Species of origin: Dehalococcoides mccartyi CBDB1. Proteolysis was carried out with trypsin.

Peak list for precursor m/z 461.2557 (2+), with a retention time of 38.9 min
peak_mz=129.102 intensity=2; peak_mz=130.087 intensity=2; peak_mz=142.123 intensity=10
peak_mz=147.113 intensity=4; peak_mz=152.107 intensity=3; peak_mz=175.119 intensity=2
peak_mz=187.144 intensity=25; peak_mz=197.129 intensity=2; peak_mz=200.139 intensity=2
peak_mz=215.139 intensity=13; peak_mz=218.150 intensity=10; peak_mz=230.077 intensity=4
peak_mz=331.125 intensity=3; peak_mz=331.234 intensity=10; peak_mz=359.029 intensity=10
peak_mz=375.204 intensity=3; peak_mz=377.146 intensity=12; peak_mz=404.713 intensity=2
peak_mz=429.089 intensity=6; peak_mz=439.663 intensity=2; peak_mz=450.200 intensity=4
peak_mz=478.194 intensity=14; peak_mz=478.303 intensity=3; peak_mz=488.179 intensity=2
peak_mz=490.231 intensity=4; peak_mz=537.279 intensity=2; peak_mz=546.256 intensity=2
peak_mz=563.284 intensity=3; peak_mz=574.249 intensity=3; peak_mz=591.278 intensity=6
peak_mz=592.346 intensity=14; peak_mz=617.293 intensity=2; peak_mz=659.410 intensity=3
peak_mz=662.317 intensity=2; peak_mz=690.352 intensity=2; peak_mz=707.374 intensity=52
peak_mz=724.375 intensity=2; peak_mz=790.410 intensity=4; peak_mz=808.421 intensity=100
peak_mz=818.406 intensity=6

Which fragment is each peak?
147.113 y1, 218.150 y2, 331.234 y3, 478.303 y4, 592.346 y5, 707.374 y6, 808.421 y7, 404.713 y7++, 215.139 b2, 591.278 b5, 129.102 y1-H2O, 130.087 y1-NH3, 200.139 y2-H2O, 690.352 y6-NH3, 790.410 y7-H2O, 197.129 b2-H2O, 574.249 b5-NH3, 187.144 a2, 563.284 a5, 230.077 internal DN, 331.125 internal TDN, 375.204 internal NFI, 377.146 internal DNF, 478.194 internal TDNF, 490.231 internal DNFI

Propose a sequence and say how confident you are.
1) ITDNFIAK (prob. 99%)

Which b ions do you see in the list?
b2 and b5.

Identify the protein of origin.
Ribosome-recycling factor (frr, Q3ZZC4), residues 163 to 170.